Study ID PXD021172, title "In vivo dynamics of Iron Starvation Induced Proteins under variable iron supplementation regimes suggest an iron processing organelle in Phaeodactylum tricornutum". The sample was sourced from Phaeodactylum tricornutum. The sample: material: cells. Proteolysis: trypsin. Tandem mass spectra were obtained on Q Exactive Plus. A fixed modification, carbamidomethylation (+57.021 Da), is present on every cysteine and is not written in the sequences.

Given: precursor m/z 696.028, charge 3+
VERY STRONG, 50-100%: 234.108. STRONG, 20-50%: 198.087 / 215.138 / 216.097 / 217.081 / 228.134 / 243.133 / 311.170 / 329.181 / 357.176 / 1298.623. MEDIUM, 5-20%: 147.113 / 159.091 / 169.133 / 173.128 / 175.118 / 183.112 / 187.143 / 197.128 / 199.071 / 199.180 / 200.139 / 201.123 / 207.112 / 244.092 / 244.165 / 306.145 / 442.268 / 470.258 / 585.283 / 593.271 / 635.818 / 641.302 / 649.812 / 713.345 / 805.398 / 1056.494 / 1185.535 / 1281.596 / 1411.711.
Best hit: LENLDQKDDNLINTLITN (99%)
Chemical formula: C88H148N24O34
Cleavages seen: 9 of 17
Species: Phaeodactylum tricornutum
Residues whose order the peaks leave open: L1-E2, K7-N10, N13-I16, T17-N18
Marked peaks: 200.139 is int. NL-CO | 215.138 is a_2 | 216.097 is y_2-H2O | 217.081 is y_2-NH3 | 228.134 is int. NL | 234.108 is y_2 | 243.133 is b_2 | 244.092 is int. EN | 329.181 is a_3 | 357.176 is b_3 | 442.268 is y_4-H2O | 470.258 is b_4 | 585.283 is b_5 | 593.271 is b_10++ | 641.302 is b_11-NH3++ | 649.812 is b_11++ | 713.345 is b_6 | 1185.535 is b_10 | 1281.596 is b_11-NH3 | 1298.623 is b_11 | 1411.711 is b_12